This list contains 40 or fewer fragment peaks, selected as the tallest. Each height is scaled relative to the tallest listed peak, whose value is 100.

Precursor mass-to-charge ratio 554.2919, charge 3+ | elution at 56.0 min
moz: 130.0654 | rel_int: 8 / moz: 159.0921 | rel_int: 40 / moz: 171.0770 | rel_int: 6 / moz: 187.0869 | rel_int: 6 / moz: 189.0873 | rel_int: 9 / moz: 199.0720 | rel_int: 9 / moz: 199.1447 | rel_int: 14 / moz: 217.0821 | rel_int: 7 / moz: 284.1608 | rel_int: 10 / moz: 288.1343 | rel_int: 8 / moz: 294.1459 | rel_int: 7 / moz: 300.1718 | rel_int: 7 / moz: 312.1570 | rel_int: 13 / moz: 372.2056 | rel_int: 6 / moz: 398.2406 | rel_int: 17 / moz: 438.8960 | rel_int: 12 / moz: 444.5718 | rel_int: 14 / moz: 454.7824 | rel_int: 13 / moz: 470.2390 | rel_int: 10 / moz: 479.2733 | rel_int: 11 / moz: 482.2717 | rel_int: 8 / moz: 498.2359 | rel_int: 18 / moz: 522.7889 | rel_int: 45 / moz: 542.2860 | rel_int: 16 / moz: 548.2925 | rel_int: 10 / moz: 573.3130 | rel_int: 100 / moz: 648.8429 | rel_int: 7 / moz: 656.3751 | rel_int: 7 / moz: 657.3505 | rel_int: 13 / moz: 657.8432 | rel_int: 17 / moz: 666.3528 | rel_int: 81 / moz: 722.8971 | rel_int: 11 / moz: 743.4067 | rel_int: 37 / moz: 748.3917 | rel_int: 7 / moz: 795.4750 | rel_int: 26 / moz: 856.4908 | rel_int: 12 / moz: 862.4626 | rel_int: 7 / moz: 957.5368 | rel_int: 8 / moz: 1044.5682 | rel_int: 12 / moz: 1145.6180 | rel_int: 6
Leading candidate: Q[+0.9840]SIWTSTISSHLATK
Estimated probability: 0.99
Modified residues: deamidation on Q1; Formula: C73H117N19O25; Monoisotopic mass: 1659.8468 Da; Mass error: +4.3 ppm; Intensity explained: 74%; Bond coverage: 8 of 14; Measured neutral mass: 1659.854 Da; Order not fixed by the main ion series: Q1-S2, S10-K15
Ion assignments: immonium W = 159.0921, a2 = 189.0873, b2-H2O = 199.0720, b2 = 217.0821, int. WT = 288.1343, int. IW = 300.1718, b3-H2O = 312.1570, y7++ = 372.2056, y12+++ = 444.5718, y9++ = 479.2733, b4-H2O = 498.2359, y10++ = 522.7889, prec-H2O+++ = 548.2925, y11++ = 573.3130, y6 = 656.3751, y12-H2O++ = 657.3505, y12-NH3++ = 657.8432, y12++ = 666.3528, y13++ = 722.8971, y7 = 743.4067, y8 = 856.4908, y9 = 957.5368, y10 = 1044.5682, y11 = 1145.6180

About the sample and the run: The sample analysed here came from Homo sapiens. Digestion enzyme: trypsin. Which fragmentation method? HCD.